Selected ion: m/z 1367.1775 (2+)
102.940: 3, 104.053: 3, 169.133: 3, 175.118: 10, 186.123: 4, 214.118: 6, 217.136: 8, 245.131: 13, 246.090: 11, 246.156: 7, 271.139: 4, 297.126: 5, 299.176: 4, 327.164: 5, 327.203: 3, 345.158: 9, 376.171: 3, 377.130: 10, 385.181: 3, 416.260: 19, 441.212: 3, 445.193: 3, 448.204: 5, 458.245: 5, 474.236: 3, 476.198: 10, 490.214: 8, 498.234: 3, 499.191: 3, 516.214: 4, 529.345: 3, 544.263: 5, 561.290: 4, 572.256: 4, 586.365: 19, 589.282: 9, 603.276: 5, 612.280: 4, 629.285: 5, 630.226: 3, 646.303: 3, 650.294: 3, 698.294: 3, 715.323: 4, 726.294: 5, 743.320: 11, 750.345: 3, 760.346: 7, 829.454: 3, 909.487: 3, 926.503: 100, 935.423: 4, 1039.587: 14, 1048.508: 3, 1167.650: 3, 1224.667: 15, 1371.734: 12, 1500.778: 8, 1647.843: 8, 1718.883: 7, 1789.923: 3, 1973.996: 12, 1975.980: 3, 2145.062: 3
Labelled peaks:
- y1 +R, 175.118
- y2 +A, 246.156
- y4 +GL, 416.260
- y5 +I, 529.345
- y6 +G, 586.365
- y8 +NE, 829.454
- y9 +P, 926.503
- y10 +I, 1039.587
- y11 +Q, 1167.650
- y12 +G, 1224.667
- y13 +F, 1371.734
- y14 +E, 1500.778
- y15 +F, 1647.843
- y16 +A, 1718.883
- y17 +A, 1789.923
- y19 +PS, 1973.996
- y21 +GN, 2145.062
- b2 +IM, 245.131
- b3 +M, 376.171
- b4 +N, 490.214
- b5 +V, 589.282
- b6 +G, 646.303
- b7 +N, 760.346
- b5-NH3, 572.256
- b7-NH3, 743.320
- a2, 217.136
- a5, 561.290
- NV-CO internal, 186.123
- NV internal, 214.118
- MN internal, 246.090
- NVG internal, 271.139
- PSAA internal, 327.164
- MNV internal, 345.158
- MMN internal, 377.130
- NVGN internal, 385.181
- PSAAF internal, 474.236
- MMNV internal, 476.198
- PSAAFE internal, 603.276
- immonium M, 104.053
Candidate: IMMNVGNPSAAFEFGQIPNEGIGLAR (confidence 99%)
Precursor mass error: -0.4 ppm
Backbone bonds with an ion: 21 of 25
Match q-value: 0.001
Precursor neutral mass: 2732.340 Da

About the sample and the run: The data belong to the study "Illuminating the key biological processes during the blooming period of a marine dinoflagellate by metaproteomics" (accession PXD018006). Organism of origin: Prorocentrum donghaiense. Recorded for this sample: material: cells (field phytoplankton); setting: coastal sea, dinoflagellate bloom area; extract: tryptic peptides, high-pH reversed-phase fraction. The sample was digested using trypsin. Instrument: Q Exactive HF; fragmentation: HCD.